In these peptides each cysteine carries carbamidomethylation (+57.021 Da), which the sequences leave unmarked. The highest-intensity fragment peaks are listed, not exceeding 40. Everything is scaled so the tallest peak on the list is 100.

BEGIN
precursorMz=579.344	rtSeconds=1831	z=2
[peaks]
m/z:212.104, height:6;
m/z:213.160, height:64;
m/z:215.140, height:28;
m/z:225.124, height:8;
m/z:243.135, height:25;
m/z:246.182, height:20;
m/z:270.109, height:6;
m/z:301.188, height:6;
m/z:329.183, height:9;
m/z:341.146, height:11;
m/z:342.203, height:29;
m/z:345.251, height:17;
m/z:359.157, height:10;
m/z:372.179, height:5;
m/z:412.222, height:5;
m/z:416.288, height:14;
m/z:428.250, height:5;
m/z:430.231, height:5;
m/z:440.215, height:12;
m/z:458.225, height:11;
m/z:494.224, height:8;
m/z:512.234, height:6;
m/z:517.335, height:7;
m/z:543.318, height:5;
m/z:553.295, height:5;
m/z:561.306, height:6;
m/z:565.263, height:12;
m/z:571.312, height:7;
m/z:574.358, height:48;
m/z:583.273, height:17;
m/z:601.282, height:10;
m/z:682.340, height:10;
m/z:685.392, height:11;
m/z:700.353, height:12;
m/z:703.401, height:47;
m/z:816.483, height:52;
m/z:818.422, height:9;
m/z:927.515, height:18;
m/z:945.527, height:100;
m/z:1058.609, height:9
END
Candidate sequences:
  VIELEGTAVVK, probability 0.99
PTMs: none; Molecular formula: C52H92N12O17; Share of listed intensity explained: 75%; Cleavages seen: 9 of 10; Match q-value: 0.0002; Measured neutral mass: 1156.673 Da; Stretches of unproven order: V10-K11
Matched peaks: [(213.160, "b2"), (215.140, "int(IE-CO)"), (225.124, "int(IE-H2O)"), (243.135, "int(IE)"), (246.182, "y2"), (329.183, "int(GTAV)"), (342.203, "b3"), (345.251, "y3"), (359.157, "int(EGTA)"), (372.179, "int(ELE)"), (416.288, "y4"), (517.335, "y5"), (574.358, "y6"), (685.392, "y7-H2O"), (703.401, "y7"), (816.483, "y8"), (927.515, "y9-H2O"), (945.527, "y9"), (1058.609, "y10")]

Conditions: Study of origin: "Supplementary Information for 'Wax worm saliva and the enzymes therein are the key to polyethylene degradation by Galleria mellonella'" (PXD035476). Sample organism: Galleria mellonella. The sample: material: saliva; time: larva; medium: beeswax. Digestion was done with trypsin. The experiment used Q Exactive HF as its mass spectrometer.